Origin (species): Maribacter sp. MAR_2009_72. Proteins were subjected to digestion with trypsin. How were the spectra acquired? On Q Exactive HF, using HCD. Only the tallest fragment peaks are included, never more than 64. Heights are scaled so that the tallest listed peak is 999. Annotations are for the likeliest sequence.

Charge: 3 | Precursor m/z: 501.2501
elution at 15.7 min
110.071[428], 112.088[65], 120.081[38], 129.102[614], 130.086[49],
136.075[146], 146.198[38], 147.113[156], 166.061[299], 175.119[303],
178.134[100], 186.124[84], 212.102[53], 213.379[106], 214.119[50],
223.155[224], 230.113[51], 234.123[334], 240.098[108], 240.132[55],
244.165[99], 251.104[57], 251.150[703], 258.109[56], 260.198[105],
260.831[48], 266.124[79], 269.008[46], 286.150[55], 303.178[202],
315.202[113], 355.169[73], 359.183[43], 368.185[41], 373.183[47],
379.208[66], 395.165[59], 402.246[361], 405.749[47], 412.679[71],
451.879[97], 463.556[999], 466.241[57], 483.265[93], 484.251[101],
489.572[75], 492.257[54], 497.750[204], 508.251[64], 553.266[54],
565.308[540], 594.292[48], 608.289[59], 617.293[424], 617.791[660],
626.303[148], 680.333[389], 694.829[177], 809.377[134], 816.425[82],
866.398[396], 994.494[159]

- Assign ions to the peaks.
  175.119 y1, 303.178 y2, 402.246 y3, 565.308 y4, 680.333 y5, 809.377 y6, 866.398 y7, 994.494 y8, 497.750 y8²⁺, 626.303 y10²⁺, 694.829 y11²⁺, 463.556 y11³⁺, 251.150 b2, 379.208 b3, 508.251 b4, 286.150 y2-NH3, 553.266 y9-H2O²⁺, 617.293 y10-H2O²⁺, 617.791 y10-NH3²⁺, 223.155 a2, 186.124 int(KG), 230.113 int(QE-CO), 240.098 int(QE-H2O), 258.109 int(QE), 266.124 int(HQ), 395.165 int(HQE), 110.071 immonium H, 112.088 immonium R-NH3, 136.075 immonium Y

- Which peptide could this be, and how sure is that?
  LHQEKGEDYVQR, 0.99